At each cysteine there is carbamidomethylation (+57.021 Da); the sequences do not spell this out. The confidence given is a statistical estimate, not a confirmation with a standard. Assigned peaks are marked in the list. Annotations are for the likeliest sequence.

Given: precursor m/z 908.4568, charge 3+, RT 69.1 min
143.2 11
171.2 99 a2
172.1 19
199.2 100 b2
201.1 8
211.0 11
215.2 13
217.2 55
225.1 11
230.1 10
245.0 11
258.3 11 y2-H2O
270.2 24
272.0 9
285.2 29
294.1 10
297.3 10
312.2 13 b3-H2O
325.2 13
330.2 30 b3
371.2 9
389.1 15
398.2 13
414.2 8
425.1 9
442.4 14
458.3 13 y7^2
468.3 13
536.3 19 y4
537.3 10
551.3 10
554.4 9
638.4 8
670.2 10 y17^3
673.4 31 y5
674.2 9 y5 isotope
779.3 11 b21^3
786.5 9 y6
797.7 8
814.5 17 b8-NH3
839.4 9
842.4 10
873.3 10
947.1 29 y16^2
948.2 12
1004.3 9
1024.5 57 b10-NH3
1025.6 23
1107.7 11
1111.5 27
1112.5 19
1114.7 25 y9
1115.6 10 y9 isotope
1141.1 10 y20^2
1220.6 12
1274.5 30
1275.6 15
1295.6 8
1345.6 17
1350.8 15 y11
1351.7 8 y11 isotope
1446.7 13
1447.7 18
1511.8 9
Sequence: VVMITGDN(deam)PLTACHVAQELHFIEK
Confidence: 0.40
Competing matches: VVMITGDNPLTACHVAQ(deam)ELHFIEK - 0.35; VVMITGDNPLTACHVAQELHFIEK via the M+1 peak - 0.10
Protein: Endoplasmic reticulum transmembrane helix translocase (ATP13A1, Q9HD20) | Location: 743-766 | Organism: Homo sapiens

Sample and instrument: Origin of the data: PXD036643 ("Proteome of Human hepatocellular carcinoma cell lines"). Species of origin: Homo sapiens. Recorded for this sample: run type: fraction series; strain: HCCLM3; material: cultured cells; health: hepatocellular carcinoma; medium: DMEM with 10% fetal bovine serum; extract: whole-cell lysate tryptic peptides, high-pH reversed-phase fractionated; fraction: 6. Digestion was done with trypsin. Tandem mass spectra were obtained on Q Exactive HF by means of HCD fragmentation. Low-resolution MS/MS; allow 0.5 m/z on fragment masses.